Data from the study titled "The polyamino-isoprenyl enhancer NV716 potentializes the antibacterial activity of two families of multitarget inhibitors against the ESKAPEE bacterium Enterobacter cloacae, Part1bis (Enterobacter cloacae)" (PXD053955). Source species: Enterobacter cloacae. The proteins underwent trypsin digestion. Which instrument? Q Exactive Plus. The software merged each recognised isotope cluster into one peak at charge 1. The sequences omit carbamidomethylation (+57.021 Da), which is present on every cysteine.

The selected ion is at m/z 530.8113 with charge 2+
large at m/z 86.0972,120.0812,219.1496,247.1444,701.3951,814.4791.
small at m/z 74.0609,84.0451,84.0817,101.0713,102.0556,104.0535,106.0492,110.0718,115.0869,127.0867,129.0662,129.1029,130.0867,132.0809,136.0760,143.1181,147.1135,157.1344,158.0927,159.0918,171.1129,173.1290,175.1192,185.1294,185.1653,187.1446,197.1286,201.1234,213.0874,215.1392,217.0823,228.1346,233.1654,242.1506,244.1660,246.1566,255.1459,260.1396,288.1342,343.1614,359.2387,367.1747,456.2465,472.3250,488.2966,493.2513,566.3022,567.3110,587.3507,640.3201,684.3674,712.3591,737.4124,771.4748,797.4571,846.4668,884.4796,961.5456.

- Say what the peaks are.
  immonium L/I = 86.10 | immonium F = 120.08 | internal LA-28 = 157.13 | y1-17 = 158.09 | y1 = 175.12 | internal LA = 185.13 | a2 = 219.15 | internal IN = 228.13 | y2 = 246.16 | b2 = 247.14 | internal IND = 343.16 | y3 = 359.24 | internal INDL = 456.25 | y4 = 472.33 | y5 = 587.35 | b6-18 = 684.37 | y6 = 701.40 | b7-18 = 797.46 | y7 = 814.48 | y8 = 961.55

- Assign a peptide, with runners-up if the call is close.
  VFINDLLAR (secure, 99%)

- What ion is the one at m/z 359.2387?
  m/z: 359.2387 | Ion: y3 | Description: the last 3 residues (LAR), charge 1+

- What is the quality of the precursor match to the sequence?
  Error in ppm: +0.3 (calculated m/z 530.8111).

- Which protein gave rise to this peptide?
  DNA primase (dnaG, A0A6S5JS46), residues 8 to 16; it is shared, with other genes numbering 1.